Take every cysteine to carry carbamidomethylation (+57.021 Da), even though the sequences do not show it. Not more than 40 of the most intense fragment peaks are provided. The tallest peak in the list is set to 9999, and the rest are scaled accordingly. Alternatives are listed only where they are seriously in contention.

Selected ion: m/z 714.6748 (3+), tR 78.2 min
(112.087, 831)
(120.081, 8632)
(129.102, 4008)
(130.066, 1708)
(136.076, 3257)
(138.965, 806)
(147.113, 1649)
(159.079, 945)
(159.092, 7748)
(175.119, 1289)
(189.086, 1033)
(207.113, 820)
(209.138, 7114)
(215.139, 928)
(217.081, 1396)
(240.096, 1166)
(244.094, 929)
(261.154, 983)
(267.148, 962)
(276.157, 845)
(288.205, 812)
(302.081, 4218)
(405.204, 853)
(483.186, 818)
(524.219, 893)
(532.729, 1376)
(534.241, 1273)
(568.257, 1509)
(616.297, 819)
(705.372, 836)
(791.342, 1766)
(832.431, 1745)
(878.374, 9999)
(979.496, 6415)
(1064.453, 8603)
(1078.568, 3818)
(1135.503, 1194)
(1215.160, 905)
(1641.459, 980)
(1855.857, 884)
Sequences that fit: {"KNIGQFSGFVWSEQEEEK": 0.99}
Calculated mass: 2141.0065 Da
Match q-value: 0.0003
Observed mass: 2141.003 Da
Order not shown by the fragments: K1-G8, E13-Q14
Assignments:
147.113: y1
276.157: y2
534.241: y4
791.342: y6
878.374: y7
1064.453: y8
532.729: y8^2
832.431: b8
979.496: b9
1078.568: b10
129.102: y1-18
130.066: y2-17^2
524.219: y8-17^2
189.086: internal SE-28
217.081: internal SE
120.081: immonium F
159.092: immonium W

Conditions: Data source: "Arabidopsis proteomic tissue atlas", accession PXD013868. Taxonomy: Arabidopsis thaliana. The sample: strain: Columbia-0; genotype: wild type. Digestion: trypsin. These are HCD spectra acquired on Q Exactive HF.